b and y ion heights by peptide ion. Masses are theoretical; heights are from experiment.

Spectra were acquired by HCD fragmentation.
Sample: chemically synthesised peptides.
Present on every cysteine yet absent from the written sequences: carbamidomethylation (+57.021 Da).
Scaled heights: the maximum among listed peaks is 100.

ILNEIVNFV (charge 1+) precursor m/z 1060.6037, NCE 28
227.175 ... 5 = b2+
265.155 ... 5 = y2+
341.218 ... 13 = b3+
379.198 ... 3 = y3+
470.261 ... 100 = b4+
478.266 ... 3 = y4+
583.345 ... 36 = b5+
591.350 ... 2 = y5+
682.413 ... 19 = b6+
796.456 ... 9 = b7+
943.525 ... 21 = b8+

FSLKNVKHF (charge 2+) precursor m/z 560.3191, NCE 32
166.086 ... 100 = y1+
235.108 ... 27 = b2+
303.145 ... 54 = y2+
348.192 ... 7 = b3+
386.727 ... 8 = y6++
443.269 ... 14 = y7++
476.287 ... 8 = b4+
477.780 ... 19 = b8++
486.785 ... 49 = y8++
590.330 ... 10 = b5+
644.352 ... 18 = y5+
689.398 ... 28 = b6+
772.446 ... 24 = y6+
817.493 ... 14 = b7+
885.531 ... 10 = y7+

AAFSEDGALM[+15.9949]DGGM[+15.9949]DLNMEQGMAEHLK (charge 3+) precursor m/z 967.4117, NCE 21
143.081 ... 12 = b2+
147.113 ... 14 = y1+
290.150 ... 31 = b3+
377.182 ... 27 = b4+
506.225 ... 16 = b5+
621.251 ... 24 = b6+
749.310 ... 19 = b8+
862.394 ... 32 = b9+
946.403 ... 47 = y17++
1019.920 ... 68 = y18++
1076.463 ... 100 = y19++
1111.981 ... 21 = y20++
1140.492 ... 68 = y21++
1198.005 ... 94 = y22++
1262.527 ... 52 = y23++
1306.043 ... 61 = y24++

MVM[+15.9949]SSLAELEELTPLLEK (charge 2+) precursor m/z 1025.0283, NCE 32
147.113 ... 4 = y1+
231.116 ... 15 = b2+
276.155 ... 11 = y2+
378.152 ... 27 = b3+
389.239 ... 17 = y3+
465.184 ... 5 = b4+
502.324 ... 3 = y4+
552.216 ... 4 = b5+
599.376 ... 100 = y5+
665.300 ... 3 = b6+
700.424 ... 28 = y6+
736.337 ... 4 = b7+
813.508 ... 9 = y7+
865.379 ... 4 = b8+
942.551 ... 13 = y8+
978.463 ... 3 = b9+
1071.593 ... 21 = y9+
1184.677 ... 20 = y10+
1313.720 ... 19 = y11+
1384.757 ... 29 = y12+
1497.841 ... 11 = y13+
1584.873 ... 6 = y14+
1671.905 ... 6 = y15+

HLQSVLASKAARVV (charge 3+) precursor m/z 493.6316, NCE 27
118.086 ... 5 = y1+
251.150 ... 60 = b2+
283.158 ... 5 = b5++
322.216 ... 16 = y6++
339.700 ... 12 = b6++
365.732 ... 27 = y7++
373.256 ... 4 = y3+
375.219 ... 8 = b7++
379.209 ... 5 = b3+
401.251 ... 20 = y8++
444.293 ... 27 = y4+
457.793 ... 16 = y9++
466.241 ... 10 = b4+
507.327 ... 4 = y10++
515.330 ... 100 = y5+
518.301 ... 9 = b10++
550.843 ... 17 = y11++
553.819 ... 2 = b11++
565.309 ... 36 = b5+
614.872 ... 99 = y12++
631.870 ... 2 = b12++
643.425 ... 21 = y6+
671.414 ... 69 = y13++
678.393 ... 32 = b6+
730.457 ... 34 = y7+
749.430 ... 23 = b7+
801.494 ... 26 = y8+
836.462 ... 15 = b8+
914.578 ... 9 = y9+

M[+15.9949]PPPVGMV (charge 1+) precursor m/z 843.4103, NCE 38
118.086 ... 2 = y1+
245.095 ... 7 = b2+
249.127 ... 5 = y2+
306.148 ... 4 = y3+
342.148 ... 14 = b3+
405.217 ... 3 = y4+
502.269 ... 32 = y5+
599.322 ... 100 = y6+
696.375 ... 20 = y7+

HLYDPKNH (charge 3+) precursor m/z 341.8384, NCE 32
156.077 ... 100 = y1+
248.137 ... 45 = y4++
251.150 ... 54 = b2+
270.120 ... 31 = y2+
398.215 ... 33 = y3+
529.241 ... 13 = b4+